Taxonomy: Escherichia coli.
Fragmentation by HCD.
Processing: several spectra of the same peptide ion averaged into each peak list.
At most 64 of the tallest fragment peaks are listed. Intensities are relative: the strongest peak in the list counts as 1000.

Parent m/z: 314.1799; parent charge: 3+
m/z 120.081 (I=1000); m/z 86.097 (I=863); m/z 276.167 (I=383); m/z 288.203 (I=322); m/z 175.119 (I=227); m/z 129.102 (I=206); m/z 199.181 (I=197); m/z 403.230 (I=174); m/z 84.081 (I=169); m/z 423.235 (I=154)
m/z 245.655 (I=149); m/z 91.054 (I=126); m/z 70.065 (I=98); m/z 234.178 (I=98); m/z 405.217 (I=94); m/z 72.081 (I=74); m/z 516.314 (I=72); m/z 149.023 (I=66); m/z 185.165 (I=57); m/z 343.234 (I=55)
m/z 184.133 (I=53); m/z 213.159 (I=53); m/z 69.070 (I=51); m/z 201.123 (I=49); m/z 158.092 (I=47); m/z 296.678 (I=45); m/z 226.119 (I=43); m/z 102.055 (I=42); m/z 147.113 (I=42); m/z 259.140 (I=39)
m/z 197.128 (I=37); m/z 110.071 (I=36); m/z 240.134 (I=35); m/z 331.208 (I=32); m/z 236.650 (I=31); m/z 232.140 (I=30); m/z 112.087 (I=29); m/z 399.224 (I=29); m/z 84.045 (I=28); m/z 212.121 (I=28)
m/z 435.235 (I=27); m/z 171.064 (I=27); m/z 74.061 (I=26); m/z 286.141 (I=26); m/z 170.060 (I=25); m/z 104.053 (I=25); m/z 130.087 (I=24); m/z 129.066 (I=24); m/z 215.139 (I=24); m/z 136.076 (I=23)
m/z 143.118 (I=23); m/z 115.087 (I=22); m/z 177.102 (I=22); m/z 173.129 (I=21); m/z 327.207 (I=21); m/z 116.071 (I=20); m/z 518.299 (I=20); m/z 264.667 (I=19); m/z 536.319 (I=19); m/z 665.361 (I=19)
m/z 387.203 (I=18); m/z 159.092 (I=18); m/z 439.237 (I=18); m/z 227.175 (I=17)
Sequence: FKEIFTR
ID confidence: 0.98
Formula: C45H69N11O11
Monoisotopic mass: 939.5178 Da
Intensity explained: 54%
Bonds covered: 5 of 6
Protein match: Magnesium-transporting ATPase, P-type 1 (mgtA, P0ABB8)
Location: 2-8
Order not fixed by the main ion series: F1-K2
Peak identities:
m/z 120.081 (I=1000) imm(F); m/z 86.097 (I=863) imm(L/I); m/z 276.167 (I=383) b2; m/z 288.203 (I=322) ?; m/z 175.119 (I=227) y1; m/z 129.102 (I=206) ?; m/z 199.181 (I=197) ?; m/z 403.230 (I=174) ?; m/z 84.081 (I=169) imm(K-NH3); m/z 423.235 (I=154) y3
m/z 245.655 (I=149) ?; m/z 91.054 (I=126) ?; m/z 70.065 (I=98) ?; m/z 234.178 (I=98) ?; m/z 405.217 (I=94) b3; m/z 72.081 (I=74) ?; m/z 516.314 (I=72) ?; m/z 149.023 (I=66) ?; m/z 185.165 (I=57) ?; m/z 343.234 (I=55) ?
m/z 184.133 (I=53) ?; m/z 213.159 (I=53) ?; m/z 69.070 (I=51) ?; m/z 201.123 (I=49) ?; m/z 158.092 (I=47) y1-NH3; m/z 296.678 (I=45) ?; m/z 226.119 (I=43) ?; m/z 102.055 (I=42) imm(E); m/z 147.113 (I=42) ?; m/z 259.140 (I=39) b2-NH3
m/z 197.128 (I=37) ?; m/z 110.071 (I=36) ?; m/z 240.134 (I=35) ?; m/z 331.208 (I=32) ?; m/z 236.650 (I=31) ?; m/z 232.140 (I=30) ?; m/z 112.087 (I=29) imm(R-NH3); m/z 399.224 (I=29) ?; m/z 84.045 (I=28) imm(E-H2O); m/z 212.121 (I=28) y3++
m/z 435.235 (I=27) ?; m/z 171.064 (I=27) ?; m/z 74.061 (I=26) imm(T); m/z 286.141 (I=26) ?; m/z 170.060 (I=25) ?; m/z 104.053 (I=25) ?; m/z 130.087 (I=24) ?; m/z 129.066 (I=24) ?; m/z 215.139 (I=24) ?; m/z 136.076 (I=23) ?
m/z 143.118 (I=23) ?; m/z 115.087 (I=22) ?; m/z 177.102 (I=22) ?; m/z 173.129 (I=21) ?; m/z 327.207 (I=21) ?; m/z 116.071 (I=20) ?; m/z 518.299 (I=20) b4; m/z 264.667 (I=19) ?; m/z 536.319 (I=19) y4; m/z 665.361 (I=19) b5
m/z 387.203 (I=18) b3-H2O; m/z 159.092 (I=18) ?; m/z 439.237 (I=18) ?; m/z 227.175 (I=17) ?